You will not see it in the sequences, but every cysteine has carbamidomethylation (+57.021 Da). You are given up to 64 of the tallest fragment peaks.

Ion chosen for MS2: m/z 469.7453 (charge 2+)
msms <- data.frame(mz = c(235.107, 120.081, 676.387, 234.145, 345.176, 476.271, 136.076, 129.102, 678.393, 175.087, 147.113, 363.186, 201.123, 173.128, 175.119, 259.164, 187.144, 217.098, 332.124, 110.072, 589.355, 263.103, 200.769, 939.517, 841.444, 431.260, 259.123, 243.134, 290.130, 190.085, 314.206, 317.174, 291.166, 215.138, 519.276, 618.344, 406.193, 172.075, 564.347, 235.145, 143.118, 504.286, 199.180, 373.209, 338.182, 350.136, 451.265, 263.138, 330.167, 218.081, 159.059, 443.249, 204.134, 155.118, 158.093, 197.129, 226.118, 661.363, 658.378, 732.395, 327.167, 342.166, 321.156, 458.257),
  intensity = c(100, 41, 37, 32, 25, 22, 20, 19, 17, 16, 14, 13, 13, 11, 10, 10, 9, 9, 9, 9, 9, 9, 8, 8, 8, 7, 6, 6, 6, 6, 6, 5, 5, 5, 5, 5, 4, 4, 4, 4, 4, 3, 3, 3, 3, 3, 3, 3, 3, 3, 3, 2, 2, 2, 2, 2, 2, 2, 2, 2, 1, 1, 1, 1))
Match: DFSLIESK (0.99)
PTMs: none
Calculated mass: 937.4757 Da
Mass error: +0.4 ppm
Share of listed intensity explained: 62%
Protein match: Basement membrane-specific heparan sulfate proteoglycan core protein isoform X32 (LOC409722, A0A7M7MMJ1)
Residues: 1583-1590
Protein's organism: Apis mellifera
Observed mass: 937.476 Da
Residues the ladder does not order: D1-F2
Peak assignments: 235.107 a2, 120.081 imm. F, 676.387 y6, 234.145 y2, 345.176 y3-H2O, 476.271 y4, 129.102 y1-H2O, 147.113 y1, 363.186 y3, 201.123 internal SL, 173.128 internal SL-CO, 332.124 b3-H2O, 589.355 y5, 263.103 b2, 243.134 internal IE, 314.206 internal SLI, 215.138 internal IE-CO, 350.136 b3, 330.167 internal IES, 443.249 internal SLIE, 658.378 y6-H2O, 458.257 y4-H2O
Apparently also in the isolation window: MWVLDSGK, 2+, precursor 468.24. Ions: 204.134 y2, 291.166 y3, 406.193 y4, 519.276 y5, 618.344 y6

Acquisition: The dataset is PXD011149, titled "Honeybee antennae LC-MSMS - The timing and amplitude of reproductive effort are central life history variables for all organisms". This one is from Apis mellifera. Nurse bee antennae homogenized in liquid nitrogen, urea/thiourea/CHAPS lysis, trypsin digestion, high pH reversed-phase fractionation into 7 fractions; nano-LC-MS/MS on Q Exactive HF with EASY-nLC 1200; label-free quantification in PEAKS. Digestion enzyme: trypsin.